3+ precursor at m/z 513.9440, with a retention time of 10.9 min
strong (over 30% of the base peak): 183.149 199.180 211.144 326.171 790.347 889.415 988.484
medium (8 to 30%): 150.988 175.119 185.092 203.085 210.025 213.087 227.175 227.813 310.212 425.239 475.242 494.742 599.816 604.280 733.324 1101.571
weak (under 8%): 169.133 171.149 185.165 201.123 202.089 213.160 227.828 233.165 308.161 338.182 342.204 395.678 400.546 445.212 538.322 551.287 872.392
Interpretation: ILDPLVVGEEHYR
Assignment confidence: 99%
Alternative assignments: none
Monoisotopic mass: 1538.8093 Da | Intensity explained: 86% | Bond coverage: 11 of 12 | Neutral mass: 1538.810 Da | Order taken from the database: none
Fragment assignments:
m/z 175.119: y1
m/z 183.149: internal-PL-28
m/z 185.092: internal-DP-28
m/z 185.165: internal-LV-28
m/z 199.180: a2
m/z 211.144: internal-PL
m/z 213.087: internal-DP
m/z 213.160: internal-LV
m/z 227.175: b2
m/z 310.212: internal-PLV
m/z 326.171: internal-LDP
m/z 338.182: y2
m/z 342.204: b3
m/z 395.678: y6^2
m/z 425.239: internal-DPLV
m/z 445.212: y7^2
m/z 475.242: y3
m/z 494.742: y8^2
m/z 551.287: y9^2
m/z 599.816: y10^2
m/z 604.280: y4
m/z 733.324: y5
m/z 790.347: y6
m/z 872.392: y7-17
m/z 889.415: y7
m/z 988.484: y8
m/z 1101.571: y9

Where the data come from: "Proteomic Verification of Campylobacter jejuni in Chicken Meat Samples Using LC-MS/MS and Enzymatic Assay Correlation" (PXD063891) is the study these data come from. Conditions of this sample: material: bacterial colonies isolated from retail chicken meat; medium: selective agar, microaerobic, 37 °C; extract: whole-cell lysate, in-gel trypsin digest. The digestion used trypsin. The instrument in this experiment was Orbitrap Exploris 240.